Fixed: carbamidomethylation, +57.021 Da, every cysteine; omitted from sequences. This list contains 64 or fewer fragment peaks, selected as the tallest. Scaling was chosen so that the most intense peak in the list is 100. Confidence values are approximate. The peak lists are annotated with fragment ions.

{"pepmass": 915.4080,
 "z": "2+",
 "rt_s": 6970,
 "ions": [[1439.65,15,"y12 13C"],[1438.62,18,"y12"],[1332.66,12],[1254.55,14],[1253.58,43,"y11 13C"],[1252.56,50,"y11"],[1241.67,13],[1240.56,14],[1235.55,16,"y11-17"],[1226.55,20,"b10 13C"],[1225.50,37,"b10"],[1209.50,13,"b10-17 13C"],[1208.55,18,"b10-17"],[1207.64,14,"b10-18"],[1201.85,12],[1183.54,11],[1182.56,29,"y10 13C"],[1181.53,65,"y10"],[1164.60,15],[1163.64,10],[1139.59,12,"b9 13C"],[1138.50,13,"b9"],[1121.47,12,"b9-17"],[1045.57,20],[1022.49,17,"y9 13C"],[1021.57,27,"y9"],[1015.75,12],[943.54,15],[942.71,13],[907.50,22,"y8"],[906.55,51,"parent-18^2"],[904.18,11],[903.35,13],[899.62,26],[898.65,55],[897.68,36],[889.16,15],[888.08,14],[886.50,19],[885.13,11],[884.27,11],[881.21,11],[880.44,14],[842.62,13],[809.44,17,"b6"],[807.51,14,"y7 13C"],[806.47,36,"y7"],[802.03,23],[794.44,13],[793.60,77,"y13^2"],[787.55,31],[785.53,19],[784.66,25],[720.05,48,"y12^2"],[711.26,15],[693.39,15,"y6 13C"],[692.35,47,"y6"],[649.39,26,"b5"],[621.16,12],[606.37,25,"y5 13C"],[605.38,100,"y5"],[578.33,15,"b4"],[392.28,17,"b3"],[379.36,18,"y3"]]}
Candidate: MLFWACNTNSPEGFR
Certainty: high, 99%
Runners-up: none in contention
Formula: C81H116N22O23S2; Calculated mass: 1828.8025 Da; Precursor mass error: -0.6 ppm; Intensity explained: 63%; Bonds covered: 10 of 14; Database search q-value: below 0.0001; Measured neutral mass: 1828.801 Da; Order not shown by the fragments: M1-L2, P11-E12, G13-R15

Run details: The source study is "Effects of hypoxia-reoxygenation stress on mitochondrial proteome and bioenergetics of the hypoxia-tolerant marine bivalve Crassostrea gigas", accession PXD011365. Species: Magallana gigas. Sample conditions: material: gill mitochondria; extract: phosphoprotein-enriched mitochondrial proteins. Proteolysis: trypsin. Spectra were acquired by CID fragmentation. Fragment m/z values are accurate only to about 0.5.